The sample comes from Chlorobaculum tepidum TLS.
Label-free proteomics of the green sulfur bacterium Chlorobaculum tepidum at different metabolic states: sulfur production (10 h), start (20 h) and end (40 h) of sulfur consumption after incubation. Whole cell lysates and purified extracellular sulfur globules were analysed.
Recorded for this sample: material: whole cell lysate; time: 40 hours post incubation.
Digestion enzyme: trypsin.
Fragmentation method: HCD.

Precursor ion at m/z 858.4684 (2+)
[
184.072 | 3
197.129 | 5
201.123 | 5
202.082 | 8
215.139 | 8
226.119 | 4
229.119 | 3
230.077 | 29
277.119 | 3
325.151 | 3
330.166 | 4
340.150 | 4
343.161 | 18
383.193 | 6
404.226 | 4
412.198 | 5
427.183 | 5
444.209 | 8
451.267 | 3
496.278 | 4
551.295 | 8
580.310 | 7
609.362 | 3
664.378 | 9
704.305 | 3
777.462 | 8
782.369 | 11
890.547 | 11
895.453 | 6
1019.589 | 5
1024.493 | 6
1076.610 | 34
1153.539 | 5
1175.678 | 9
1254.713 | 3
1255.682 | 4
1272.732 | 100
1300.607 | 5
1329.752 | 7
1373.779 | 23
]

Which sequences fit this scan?
NDITPVGELLLFAASR
Estimated confidence: 0.99

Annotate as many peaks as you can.
404.226 (y4) | 551.295 (y5) | 664.378 (y6) | 777.462 (y7) | 890.547 (y8) | 1019.589 (y9) | 1076.610 (y10) | 1175.678 (y11) | 1272.732 (y12) | 1373.779 (y13) | 230.077 (b2) | 343.161 (b3) | 444.209 (b4) | 1254.713 (y12-H2O) | 325.151 (b3-H2O) | 427.183 (b4-NH3) | 202.082 (a2) | 197.129 (internal PV) | 215.139 (internal IT) | 330.166 (internal DIT) | 383.193 (internal PVGE) | 496.278 (internal PVGEL) | 609.362 (internal PVGELL)
Likely co-fragmented peptide: IDLKPWQYEVFEEISDELYR, 3+, precursor 858.09. Ions: 229.119 (b2) | 451.267 (y3) | 580.310 (y4) | 782.369 (y6) | 895.453 (y7) | 1024.493 (y8) | 1153.539 (y9) | 1300.607 (y10)